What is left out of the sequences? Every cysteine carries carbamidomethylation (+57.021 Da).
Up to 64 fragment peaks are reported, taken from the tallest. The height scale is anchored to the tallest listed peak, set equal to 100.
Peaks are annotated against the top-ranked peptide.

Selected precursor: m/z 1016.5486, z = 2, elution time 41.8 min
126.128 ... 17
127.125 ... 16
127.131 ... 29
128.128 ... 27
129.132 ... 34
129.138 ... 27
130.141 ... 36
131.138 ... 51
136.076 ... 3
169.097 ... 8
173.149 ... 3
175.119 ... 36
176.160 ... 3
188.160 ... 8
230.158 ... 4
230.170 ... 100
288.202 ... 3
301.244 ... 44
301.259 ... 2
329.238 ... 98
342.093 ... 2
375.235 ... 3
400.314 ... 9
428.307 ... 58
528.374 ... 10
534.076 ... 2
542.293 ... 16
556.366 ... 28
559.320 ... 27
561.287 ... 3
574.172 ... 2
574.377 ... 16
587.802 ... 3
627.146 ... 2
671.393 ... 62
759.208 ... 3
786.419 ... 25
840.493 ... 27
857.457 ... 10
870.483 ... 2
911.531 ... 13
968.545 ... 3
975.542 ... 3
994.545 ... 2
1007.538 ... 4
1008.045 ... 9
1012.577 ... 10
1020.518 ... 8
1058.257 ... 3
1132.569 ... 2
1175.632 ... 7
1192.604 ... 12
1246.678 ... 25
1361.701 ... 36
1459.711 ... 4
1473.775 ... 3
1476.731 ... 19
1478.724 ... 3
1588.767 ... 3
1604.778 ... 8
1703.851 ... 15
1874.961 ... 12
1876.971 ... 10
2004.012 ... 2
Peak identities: 175.119 y1, 288.202 y2, 375.235 y3, 559.320 y5, 840.493 y8, 911.531 y9, 1012.577 y10, 1175.632 y11, 1246.678 y12, 1361.701 y13, 1476.731 y14, 1604.778 y15, 1703.851 y16, 1473.775 b14, 542.293 y5-NH3, 1459.711 y14-NH3, 1007.538 precursor-H2O^2+, 136.076 Imm-Y, 1008.045 precursor-H2O^2+ 13C
Hits:
#1 TKVVQN(deam)DAYTAPALPSSIR (probable, 90%)
PTMs: deamidation on N6 | Share of listed intensity explained: 25% | Backbone bonds with an ion: 13 of 18 | From protein: Polymerase delta-interacting protein 3 (POLDIP3, Q9BY77) | Precursor neutral mass: 2031.083 Da | Order not shown by the fragments: T1-V3, P12-L14, P15-S16

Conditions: Sample species: Homo sapiens. Sample details: strain: U1810; material: lung cancer cell line cells; time: 32 h after transfection; method: TMT-10plex, HiRIEF, Q Exactive. Peptides were fragmented with HCD.